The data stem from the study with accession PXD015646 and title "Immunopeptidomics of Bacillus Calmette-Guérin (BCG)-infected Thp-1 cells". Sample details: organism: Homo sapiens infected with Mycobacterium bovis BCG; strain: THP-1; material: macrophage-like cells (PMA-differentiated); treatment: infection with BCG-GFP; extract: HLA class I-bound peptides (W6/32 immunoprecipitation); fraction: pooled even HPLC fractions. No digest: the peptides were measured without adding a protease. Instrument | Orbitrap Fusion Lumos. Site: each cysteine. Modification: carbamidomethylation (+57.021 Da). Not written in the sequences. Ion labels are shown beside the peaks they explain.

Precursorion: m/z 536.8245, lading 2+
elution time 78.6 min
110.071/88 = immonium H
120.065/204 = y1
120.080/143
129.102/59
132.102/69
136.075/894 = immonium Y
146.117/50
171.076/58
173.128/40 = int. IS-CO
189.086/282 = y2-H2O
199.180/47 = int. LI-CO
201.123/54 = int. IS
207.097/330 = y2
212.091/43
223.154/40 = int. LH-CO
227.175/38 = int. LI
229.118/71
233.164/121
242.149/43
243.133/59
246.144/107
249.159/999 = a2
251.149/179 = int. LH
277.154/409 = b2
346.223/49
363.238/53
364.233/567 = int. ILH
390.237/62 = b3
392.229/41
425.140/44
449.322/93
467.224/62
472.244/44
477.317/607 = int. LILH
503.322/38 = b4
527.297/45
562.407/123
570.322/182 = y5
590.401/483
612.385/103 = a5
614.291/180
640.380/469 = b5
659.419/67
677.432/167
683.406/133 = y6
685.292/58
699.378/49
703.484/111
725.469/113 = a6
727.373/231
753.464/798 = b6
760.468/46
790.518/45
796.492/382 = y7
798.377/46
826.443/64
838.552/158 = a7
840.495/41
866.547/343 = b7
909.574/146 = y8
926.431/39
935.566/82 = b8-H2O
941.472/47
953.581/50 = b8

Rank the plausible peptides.
YLILHLIST (prob. 0.99)

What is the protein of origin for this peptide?
Mini-chromosome maintenance complex-binding protein (MCMBP, Q9BTE3, Homo sapiens), residues 368 to 376.

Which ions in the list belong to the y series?
y1, y2, y5, y6, y7 and y8.